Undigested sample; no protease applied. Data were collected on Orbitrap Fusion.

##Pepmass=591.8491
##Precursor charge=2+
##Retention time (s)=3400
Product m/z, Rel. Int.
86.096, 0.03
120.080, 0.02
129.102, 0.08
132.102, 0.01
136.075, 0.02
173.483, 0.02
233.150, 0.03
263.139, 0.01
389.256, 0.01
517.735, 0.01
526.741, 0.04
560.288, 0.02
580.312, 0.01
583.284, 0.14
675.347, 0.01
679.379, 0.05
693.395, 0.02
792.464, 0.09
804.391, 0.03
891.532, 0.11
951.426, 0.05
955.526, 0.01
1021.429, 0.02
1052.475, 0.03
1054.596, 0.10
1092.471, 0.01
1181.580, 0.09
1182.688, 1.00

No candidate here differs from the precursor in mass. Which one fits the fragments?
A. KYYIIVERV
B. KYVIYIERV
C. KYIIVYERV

B
Count the b and y ions that match: 2 for A, 4 for B and 2 for C.

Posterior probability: 99%
Annotation:
86.096 imm L/I
136.075 imm Y
679.379 y5
792.464 y6
891.532 y7
1054.596 y8
1182.688 precursor
Another precursor seems to contribute: KFLDGNEM(ox)TL (2+, m/z 592.29): y1 132.102, y2 233.150, b3 389.256, b6 675.347, b7 804.391, b8 951.426, b9 1052.475